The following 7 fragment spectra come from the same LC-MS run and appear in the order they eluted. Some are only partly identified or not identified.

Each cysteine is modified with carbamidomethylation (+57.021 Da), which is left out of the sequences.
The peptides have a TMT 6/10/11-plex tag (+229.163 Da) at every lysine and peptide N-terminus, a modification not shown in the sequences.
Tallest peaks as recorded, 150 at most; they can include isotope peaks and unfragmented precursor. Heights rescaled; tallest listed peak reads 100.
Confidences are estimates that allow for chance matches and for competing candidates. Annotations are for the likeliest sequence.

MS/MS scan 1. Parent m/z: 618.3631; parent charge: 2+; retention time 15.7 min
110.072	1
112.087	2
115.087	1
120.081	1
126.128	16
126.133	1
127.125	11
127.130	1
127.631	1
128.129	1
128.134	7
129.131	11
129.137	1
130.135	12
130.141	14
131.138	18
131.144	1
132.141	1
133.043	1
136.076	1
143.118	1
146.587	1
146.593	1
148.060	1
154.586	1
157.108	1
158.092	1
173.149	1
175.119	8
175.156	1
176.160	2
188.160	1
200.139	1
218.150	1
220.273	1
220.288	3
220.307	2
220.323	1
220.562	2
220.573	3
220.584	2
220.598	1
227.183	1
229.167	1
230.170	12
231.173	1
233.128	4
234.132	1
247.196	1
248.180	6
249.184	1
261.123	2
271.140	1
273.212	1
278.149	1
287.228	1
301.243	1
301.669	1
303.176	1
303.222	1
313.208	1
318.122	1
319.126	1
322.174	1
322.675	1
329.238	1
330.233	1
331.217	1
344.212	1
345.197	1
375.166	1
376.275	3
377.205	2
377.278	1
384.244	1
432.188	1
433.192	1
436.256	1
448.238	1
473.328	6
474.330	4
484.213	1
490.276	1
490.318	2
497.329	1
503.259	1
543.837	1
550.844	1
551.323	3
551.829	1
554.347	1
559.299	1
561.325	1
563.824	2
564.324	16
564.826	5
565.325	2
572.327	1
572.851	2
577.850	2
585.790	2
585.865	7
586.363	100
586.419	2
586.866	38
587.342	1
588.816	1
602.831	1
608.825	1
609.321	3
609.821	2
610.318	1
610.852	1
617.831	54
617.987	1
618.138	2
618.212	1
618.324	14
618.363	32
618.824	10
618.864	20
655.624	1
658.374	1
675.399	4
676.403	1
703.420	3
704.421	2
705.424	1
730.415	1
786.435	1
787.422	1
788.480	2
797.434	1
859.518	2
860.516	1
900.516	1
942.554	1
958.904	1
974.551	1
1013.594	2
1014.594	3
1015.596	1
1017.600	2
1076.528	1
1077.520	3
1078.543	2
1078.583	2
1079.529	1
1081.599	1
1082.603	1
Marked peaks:
586.36 → precursor-64^2+
586.87 → precursor-64^2+ isotope
618.36 → precursor^2+
618.86 → precursor^2+ isotope
131.14 → reporter ion
126.13 → reporter ion
130.14 → reporter ion
130.14 → reporter ion
230.17 → tag ion
129.13 → reporter ion
127.13 → reporter ion
128.13 → reporter ion
675.40 → y4
376.28 → y1
859.52 → y6
377.21 → b1
490.32 → y2
788.48 → y5
231.17 → tag ion isotope
860.52 → y6 isotope
384.24 → b2-64
128.13 → reporter ion
497.33 → b3-64
131.14 → reporter ion
127.13 → reporter ion
448.24 → b2
126.13 → reporter ion
561.33 → b3
129.14 → reporter ion
554.35 → b4-64
377.28 → y1 isotope
676.40 → y4 isotope
658.37 → y4-17
132.14 → reporter ion isotope
Peptide candidates:
1) M[Oxidation]ALGQNK, probability 0.90
Calculated mass: 1234.7109 Da
Backbone bonds with an ion: 5 of 6
Source protein: Cytochrome d ubiquinol oxidase subunit II (cydB, A0ABX6NI49)

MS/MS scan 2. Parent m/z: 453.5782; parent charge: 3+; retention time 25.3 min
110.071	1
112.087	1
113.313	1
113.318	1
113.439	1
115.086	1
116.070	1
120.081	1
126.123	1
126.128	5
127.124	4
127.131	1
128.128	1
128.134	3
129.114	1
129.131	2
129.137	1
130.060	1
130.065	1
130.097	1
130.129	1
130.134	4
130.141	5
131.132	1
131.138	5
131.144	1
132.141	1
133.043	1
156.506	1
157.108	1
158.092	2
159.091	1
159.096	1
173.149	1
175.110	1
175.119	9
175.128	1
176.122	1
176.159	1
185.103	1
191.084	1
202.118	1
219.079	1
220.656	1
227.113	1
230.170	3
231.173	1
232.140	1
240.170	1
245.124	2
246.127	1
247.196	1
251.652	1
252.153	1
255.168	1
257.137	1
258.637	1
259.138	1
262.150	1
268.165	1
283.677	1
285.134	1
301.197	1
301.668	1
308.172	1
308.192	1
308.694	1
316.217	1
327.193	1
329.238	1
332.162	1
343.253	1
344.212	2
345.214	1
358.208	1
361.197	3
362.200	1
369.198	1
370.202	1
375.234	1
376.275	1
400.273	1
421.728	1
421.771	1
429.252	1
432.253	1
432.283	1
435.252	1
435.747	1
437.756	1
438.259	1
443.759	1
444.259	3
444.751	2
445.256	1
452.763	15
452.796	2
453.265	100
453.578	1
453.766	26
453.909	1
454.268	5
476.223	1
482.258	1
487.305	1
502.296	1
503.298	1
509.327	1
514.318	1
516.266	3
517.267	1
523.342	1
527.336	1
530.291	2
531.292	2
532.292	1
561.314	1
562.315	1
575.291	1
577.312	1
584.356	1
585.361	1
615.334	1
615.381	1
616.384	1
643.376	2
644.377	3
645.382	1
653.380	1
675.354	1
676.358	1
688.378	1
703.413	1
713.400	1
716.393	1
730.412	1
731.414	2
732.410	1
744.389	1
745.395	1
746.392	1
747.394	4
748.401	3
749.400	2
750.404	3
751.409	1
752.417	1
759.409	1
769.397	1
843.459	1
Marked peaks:
175.12 → y1
131.14 → reporter ion
126.13 → reporter ion
130.14 → reporter ion
127.12 → reporter ion
130.13 → reporter ion
128.13 → reporter ion
230.17 → tag ion
516.27 → y4
158.09 → y1-17
129.13 → reporter ion
343.25 → b1
133.04 → immonium C(cam)
369.20 → y3
744.39 → b5
120.08 → immonium F
176.12 → y1 isotope
127.13 → reporter ion
110.07 → immonium H
584.36 → b4
232.14 → y2
112.09 → immonium R-17
615.33 → y5
128.13 → reporter ion
185.10 → y3^2+
527.34 → b3
453.58 → precursor^3+
258.64 → y4^2+
131.14 → reporter ion
517.27 → y4 isotope
129.14 → reporter ion
453.91 → precursor^3+ isotope
231.17 → tag ion isotope
716.39 → a5
157.11 → y1-18
370.20 → y3 isotope
132.14 → reporter ion isotope
585.36 → b4 isotope
130.13 → reporter ion
308.17 → y5^2+
259.14 → y4^2+ isotope
509.33 → b3-18
843.46 → b6
131.13 → reporter ion
129.11 → immonium R
126.12 → reporter ion
159.10 → y1-17 isotope
745.40 → b5 isotope
Peptide candidates:
1) LPSGCVFHGR, probability 0.99
Calculated mass: 1357.7128 Da
Backbone bonds with an ion: 8 of 9
Source protein: ABC transporter ATP-binding protein (DQK91_19535, A0A6P1ZB28)

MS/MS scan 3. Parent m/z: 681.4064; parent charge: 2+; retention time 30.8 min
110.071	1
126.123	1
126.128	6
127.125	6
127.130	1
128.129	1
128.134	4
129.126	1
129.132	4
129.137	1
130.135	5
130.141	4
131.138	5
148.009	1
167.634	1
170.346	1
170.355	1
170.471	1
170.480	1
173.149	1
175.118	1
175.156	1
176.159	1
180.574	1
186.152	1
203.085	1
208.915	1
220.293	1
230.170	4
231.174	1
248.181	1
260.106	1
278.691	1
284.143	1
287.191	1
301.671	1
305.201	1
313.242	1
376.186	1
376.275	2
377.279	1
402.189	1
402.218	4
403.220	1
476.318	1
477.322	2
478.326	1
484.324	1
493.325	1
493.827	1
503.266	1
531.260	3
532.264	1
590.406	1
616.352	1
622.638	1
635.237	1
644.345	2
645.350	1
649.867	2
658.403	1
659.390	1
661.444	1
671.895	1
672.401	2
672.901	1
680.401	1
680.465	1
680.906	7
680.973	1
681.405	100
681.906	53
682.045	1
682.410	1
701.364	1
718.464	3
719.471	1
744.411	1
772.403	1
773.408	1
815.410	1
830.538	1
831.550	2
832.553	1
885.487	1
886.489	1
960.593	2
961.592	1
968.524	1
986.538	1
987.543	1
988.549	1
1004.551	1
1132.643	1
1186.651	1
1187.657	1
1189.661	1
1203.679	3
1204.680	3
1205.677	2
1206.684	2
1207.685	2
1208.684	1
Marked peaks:
681.41 → precursor^2+
681.91 → precursor^2+ isotope
127.13 → reporter ion
126.13 → reporter ion
130.14 → reporter ion
131.14 → reporter ion
130.14 → reporter ion
230.17 → tag ion
402.22 → b2
128.13 → reporter ion
129.13 → reporter ion
531.26 → b3
718.46 → y5
477.32 → y2
376.28 → y1
644.35 → b4
960.59 → y7
672.40 → precursor-18^2+
831.55 → y6
772.40 → b6
885.49 → b7
590.41 → y3
672.90 → precursor-18^2+ isotope
701.36 → b5
986.54 → b8
532.26 → b3 isotope
682.41 → precursor^2+ 2nd isotope
719.47 → y5 isotope
961.59 → y7 isotope
886.49 → b7 isotope
287.19 → b1
661.44 → y4
129.14 → reporter ion
503.27 → a3
616.35 → a4
773.41 → b6 isotope
987.54 → b8 isotope
128.13 → reporter ion
127.13 → reporter ion
478.33 → y2 isotope
832.55 → y6 isotope
126.12 → reporter ion
645.35 → b4 isotope
988.55 → b8 2nd isotope
403.22 → b2 isotope
129.13 → reporter ion
377.28 → y1 isotope
744.41 → a6
968.52 → b8-18
231.17 → tag ion isotope
Peptide candidates:
1) GDEIGALTK, probability 0.99
Calculated mass: 1360.7968 Da
Backbone bonds with an ion: 8 of 8

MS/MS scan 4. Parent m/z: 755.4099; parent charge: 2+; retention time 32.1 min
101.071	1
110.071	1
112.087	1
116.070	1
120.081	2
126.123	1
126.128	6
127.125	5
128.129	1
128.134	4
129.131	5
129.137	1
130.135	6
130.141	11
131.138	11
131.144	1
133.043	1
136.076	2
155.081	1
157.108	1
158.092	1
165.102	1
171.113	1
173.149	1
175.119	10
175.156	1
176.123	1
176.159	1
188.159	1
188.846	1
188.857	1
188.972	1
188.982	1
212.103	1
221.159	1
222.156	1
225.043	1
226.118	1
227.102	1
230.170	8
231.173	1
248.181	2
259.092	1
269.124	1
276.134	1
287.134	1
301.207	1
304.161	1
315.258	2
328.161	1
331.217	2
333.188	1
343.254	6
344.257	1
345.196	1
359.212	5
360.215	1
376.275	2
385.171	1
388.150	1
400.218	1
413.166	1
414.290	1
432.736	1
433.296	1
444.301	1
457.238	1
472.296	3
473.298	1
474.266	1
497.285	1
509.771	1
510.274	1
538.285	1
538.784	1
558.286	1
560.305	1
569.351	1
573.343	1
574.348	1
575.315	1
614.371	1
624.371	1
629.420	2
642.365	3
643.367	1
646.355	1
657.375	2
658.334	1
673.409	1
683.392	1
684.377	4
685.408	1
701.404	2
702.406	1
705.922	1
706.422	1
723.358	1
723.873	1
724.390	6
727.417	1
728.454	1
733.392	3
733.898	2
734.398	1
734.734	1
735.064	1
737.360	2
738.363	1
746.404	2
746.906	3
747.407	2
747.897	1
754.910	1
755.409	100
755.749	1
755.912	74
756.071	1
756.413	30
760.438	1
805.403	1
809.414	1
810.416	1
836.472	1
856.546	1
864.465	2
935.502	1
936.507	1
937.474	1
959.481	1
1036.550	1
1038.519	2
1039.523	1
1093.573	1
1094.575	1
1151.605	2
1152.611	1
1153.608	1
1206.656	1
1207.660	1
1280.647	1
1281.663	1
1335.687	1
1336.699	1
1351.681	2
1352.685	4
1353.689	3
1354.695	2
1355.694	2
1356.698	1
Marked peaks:
755.41 → precursor^2+
755.91 → precursor^2+ isotope
756.41 → precursor^2+ 2nd isotope
130.14 → reporter ion
131.14 → reporter ion
175.12 → y1
230.17 → tag ion
130.14 → reporter ion
126.13 → reporter ion
127.13 → reporter ion
359.21 → b1
129.13 → reporter ion
128.13 → reporter ion
684.38 → b4-17
746.91 → precursor-18^2+ isotope
472.30 → b2
746.40 → precursor-18^2+
701.40 → b4
1151.61 → y10
331.22 → a1
864.47 → b5
1038.52 → y9
136.08 → immonium Y
747.41 → precursor-18^2+ 2nd isotope
935.50 → b6
573.34 → b3
809.41 → y7
1152.61 → y10 isotope
287.13 → y2-17
1335.69 → b10
158.09 → y1-17
1336.70 → b10 isotope
702.41 → b4 isotope
1093.57 → b8
1039.52 → y9 isotope
936.51 → b6 isotope
646.36 → y6
1036.55 → b7
1206.66 → b9
444.30 → a2
1094.58 → b8 isotope
937.47 → y8
360.22 → b1 isotope
112.09 → immonium R-17
810.42 → y7 isotope
474.27 → y4
400.22 → y3-17
231.17 → tag ion isotope
558.29 → y5-17
683.39 → b4-18
129.14 → reporter ion
575.32 → y5
473.30 → b2 isotope
1153.61 → y10 2nd isotope
304.16 → y2
457.24 → y4-17
131.14 → reporter ion
836.47 → a5
101.07 → immonium Q
176.12 → y1 isotope
1207.66 → b9 isotope
128.13 → reporter ion
574.35 → b3 isotope
126.12 → reporter ion
157.11 → y1-18
673.41 → a4
Peptide candidates:
1) ELTQYATGLER, probability 0.99
Calculated mass: 1508.8038 Da
Backbone bonds with an ion: 10 of 10

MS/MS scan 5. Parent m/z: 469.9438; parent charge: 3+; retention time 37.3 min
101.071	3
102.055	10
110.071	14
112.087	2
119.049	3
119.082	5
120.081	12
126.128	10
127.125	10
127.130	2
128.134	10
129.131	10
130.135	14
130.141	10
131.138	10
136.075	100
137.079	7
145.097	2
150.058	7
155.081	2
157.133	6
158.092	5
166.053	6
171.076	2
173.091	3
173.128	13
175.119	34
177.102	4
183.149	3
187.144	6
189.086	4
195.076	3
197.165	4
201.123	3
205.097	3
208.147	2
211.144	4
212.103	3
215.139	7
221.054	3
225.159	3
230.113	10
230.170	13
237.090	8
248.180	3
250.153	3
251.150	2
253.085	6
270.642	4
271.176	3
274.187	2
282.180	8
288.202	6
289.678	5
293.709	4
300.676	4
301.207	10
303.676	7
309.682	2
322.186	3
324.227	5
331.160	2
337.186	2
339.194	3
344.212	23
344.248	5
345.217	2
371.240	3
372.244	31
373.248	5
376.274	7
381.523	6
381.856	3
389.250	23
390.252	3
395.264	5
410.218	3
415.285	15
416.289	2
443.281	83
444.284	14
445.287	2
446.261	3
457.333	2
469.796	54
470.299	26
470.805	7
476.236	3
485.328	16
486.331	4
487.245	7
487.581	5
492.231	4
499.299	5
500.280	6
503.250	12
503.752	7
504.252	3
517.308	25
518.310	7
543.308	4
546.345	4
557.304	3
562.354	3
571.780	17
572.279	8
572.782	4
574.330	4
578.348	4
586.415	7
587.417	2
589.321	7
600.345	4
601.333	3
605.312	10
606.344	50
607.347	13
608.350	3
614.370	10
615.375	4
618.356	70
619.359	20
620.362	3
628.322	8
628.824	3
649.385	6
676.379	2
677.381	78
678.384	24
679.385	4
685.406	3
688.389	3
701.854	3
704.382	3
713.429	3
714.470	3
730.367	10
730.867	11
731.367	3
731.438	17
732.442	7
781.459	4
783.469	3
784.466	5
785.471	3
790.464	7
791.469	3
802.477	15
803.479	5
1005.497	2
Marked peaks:
136.08 → immonium Y
443.28 → b2
677.38 → b4
618.36 → y5
606.34 → b3
175.12 → y1
517.31 → y4
678.38 → b4 isotope
344.21 → b1
389.25 → y3
619.36 → y5 isotope
731.44 → y6
415.29 → a2
802.48 → y7
130.14 → reporter ion
444.28 → b2 isotope
230.17 → tag ion
607.35 → b3 isotope
131.14 → reporter ion
129.13 → reporter ion
126.13 → reporter ion
130.14 → reporter ion
127.13 → reporter ion
128.13 → reporter ion
230.11 → int. TQ
589.32 → b3-17
790.46 → b5
215.14 → int. IT
518.31 → y4 isotope
137.08 → immonium Y isotope
732.44 → y6 isotope
649.39 → a4
187.14 → int. IT-28
288.20 → y2
500.28 → y4-17
499.30 → y4-18
803.48 → y7 isotope
784.47 → y7-18
158.09 → y1-17
300.68 → y5-18^2+
679.39 → b4 2nd isotope
600.35 → y5-18
578.35 → a3
713.43 → y6-18
271.18 → y2-17
212.10 → int. TQ-18
601.33 → y5-17
390.25 → y3 isotope
620.36 → y5 2nd isotope
371.24 → y3-18
250.15 → y4-18^2+
101.07 → immonium Q
791.47 → b5 isotope
608.35 → b3 2nd isotope
785.47 → y7-18 isotope
345.22 → b1 isotope
416.29 → a2 isotope
445.29 → b2 2nd isotope
112.09 → immonium R-17
127.13 → reporter ion
331.16 → int. TQT
309.68 → y5^2+
Peptide candidates:
1) NVYAITQTLR, probability 0.99
Calculated mass: 1406.8085 Da
Backbone bonds with an ion: 9 of 9
Source protein: DNA-directed RNA polymerase subunit beta (rpoB, A0ABX6NLD5)

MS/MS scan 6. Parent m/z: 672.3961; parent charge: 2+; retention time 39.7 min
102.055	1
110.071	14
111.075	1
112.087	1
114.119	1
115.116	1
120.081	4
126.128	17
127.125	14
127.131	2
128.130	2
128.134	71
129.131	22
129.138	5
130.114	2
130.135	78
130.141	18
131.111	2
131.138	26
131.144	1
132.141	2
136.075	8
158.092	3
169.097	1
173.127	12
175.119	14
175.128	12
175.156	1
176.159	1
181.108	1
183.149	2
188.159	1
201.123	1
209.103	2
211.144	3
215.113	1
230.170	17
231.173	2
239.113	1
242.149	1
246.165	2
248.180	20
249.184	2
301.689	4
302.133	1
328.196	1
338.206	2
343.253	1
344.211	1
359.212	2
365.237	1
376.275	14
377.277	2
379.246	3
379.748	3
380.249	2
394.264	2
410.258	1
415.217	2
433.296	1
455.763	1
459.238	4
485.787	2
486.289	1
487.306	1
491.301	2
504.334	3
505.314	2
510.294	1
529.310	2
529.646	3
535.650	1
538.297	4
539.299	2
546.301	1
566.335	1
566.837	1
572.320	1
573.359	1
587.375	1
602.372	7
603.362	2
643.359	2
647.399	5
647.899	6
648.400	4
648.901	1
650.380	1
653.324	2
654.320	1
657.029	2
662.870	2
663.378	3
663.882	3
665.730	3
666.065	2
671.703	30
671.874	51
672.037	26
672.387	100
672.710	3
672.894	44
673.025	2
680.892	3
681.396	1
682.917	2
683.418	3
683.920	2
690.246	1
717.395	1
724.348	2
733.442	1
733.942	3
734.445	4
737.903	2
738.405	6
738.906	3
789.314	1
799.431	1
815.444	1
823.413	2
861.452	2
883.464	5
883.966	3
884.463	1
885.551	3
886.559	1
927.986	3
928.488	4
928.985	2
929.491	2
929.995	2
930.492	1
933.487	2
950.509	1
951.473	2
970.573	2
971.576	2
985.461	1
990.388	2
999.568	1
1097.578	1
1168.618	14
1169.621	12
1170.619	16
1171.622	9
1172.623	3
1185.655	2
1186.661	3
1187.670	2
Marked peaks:
130.14 → reporter ion
128.13 → reporter ion
131.14 → reporter ion
129.13 → reporter ion
130.14 → reporter ion
230.17 → tag ion
126.13 → reporter ion
127.13 → reporter ion
175.12 → y1
129.14 → reporter ion
459.24 → b2
885.55 → y9
158.09 → y1-17
683.42 → y7-18
127.13 → reporter ion
971.58 → a8
231.17 → tag ion isotope
128.13 → reporter ion
132.14 → reporter ion isotope
643.36 → b4
112.09 → immonium R-17
886.56 → y9 isotope
999.57 → b8
131.14 → reporter ion
344.21 → b1
815.44 → b6
215.11 → y2-17
328.20 → y3-17
572.32 → b3
Peptide candidates:
1) NDLAATLALGR, probability 0.90
Calculated mass: 1342.7772 Da
Backbone bonds with an ion: 7 of 10

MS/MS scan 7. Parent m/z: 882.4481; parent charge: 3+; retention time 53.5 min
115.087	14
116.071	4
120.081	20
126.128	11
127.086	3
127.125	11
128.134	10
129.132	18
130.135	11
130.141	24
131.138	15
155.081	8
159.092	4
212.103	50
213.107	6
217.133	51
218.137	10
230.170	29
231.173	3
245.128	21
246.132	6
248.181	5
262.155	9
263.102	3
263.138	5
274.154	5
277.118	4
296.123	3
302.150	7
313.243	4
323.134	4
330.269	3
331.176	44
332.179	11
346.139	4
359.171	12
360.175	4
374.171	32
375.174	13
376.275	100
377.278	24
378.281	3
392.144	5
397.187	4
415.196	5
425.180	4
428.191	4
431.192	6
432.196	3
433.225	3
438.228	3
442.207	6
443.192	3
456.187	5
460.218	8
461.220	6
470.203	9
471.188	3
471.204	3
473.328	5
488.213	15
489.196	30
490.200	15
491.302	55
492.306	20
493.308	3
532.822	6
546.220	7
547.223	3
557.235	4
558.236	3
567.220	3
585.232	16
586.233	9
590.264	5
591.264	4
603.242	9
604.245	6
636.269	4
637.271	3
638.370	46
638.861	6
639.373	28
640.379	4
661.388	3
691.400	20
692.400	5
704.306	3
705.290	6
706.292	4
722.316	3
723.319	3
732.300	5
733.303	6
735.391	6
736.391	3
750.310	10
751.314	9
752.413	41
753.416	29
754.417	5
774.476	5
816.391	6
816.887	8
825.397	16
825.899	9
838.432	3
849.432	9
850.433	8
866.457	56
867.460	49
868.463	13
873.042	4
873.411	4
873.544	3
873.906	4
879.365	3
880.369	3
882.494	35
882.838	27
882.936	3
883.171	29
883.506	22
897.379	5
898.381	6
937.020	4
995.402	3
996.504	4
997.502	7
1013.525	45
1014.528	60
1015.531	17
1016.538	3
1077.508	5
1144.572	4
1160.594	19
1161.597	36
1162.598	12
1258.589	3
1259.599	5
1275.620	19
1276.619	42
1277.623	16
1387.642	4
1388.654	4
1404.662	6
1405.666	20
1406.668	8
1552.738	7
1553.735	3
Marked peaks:
376.28 → y1
230.17 → tag ion
130.14 → reporter ion
377.28 → y1 isotope
120.08 → immonium F
691.40 → y4
129.13 → reporter ion
131.14 → reporter ion
130.14 → reporter ion
127.13 → reporter ion
126.13 → reporter ion
128.13 → reporter ion
1077.51 → b8
692.40 → y4 isotope
159.09 → immonium W
838.43 → y5
378.28 → y1 2nd isotope
231.17 → tag ion isotope
Peptide candidates:
1) AM[Oxidation]ALNESDIFLGNWM[Oxidation]PSMK, probability 0.60
2) none of these, probability 0.40

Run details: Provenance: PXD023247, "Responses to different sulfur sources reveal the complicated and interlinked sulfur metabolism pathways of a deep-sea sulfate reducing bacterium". Sampled organism(s): Oceanidesulfovibrio marinus. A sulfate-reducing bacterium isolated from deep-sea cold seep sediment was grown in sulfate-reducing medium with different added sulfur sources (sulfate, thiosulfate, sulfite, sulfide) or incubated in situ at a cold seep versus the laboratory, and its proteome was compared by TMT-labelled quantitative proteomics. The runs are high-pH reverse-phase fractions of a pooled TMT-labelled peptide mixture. Experimental condition: run type: fraction series; strain: CS1; material: cells. The digestion used trypsin. The mass spectrometer used was Q Exactive Plus, with HCD as the fragmentation method.